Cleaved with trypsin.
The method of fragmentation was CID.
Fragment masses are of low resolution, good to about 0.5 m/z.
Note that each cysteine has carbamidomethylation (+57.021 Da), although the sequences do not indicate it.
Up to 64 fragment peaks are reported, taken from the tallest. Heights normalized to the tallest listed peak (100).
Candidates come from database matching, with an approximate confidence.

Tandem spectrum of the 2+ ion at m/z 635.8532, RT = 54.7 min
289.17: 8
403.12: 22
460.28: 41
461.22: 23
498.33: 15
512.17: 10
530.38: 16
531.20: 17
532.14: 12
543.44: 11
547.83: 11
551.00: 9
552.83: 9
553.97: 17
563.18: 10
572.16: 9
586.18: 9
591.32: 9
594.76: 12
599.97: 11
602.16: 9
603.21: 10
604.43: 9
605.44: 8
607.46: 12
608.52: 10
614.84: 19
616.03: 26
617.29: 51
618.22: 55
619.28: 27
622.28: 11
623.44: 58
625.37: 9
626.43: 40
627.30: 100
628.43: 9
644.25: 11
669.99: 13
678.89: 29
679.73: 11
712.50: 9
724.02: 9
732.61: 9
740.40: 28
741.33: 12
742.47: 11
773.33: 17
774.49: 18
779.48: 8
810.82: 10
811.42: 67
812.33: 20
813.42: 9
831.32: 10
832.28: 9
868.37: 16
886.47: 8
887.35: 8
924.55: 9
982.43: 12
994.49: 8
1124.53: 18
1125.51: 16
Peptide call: AAELLELAGNAAK (confidence 50%) / AAEILELAGNAAK (confidence 50%)
Leucine and isoleucine cannot be told apart here.
Neutral mass: 1269.692 Da
Assignments, taking the likeliest candidate: 289.17: y3 | 403.12: y4 | 460.28: y5 | 498.33: b5 | 531.20: y6 | 626.43: p-H2O^2 | 644.25: y7 | 740.40: b7 | 741.33: b7 iso1 | 773.33: y8 | 811.42: b8 | 812.33: b8 iso1 | 868.37: b9 | 886.47: y9 | 982.43: b10 | 1124.53: b12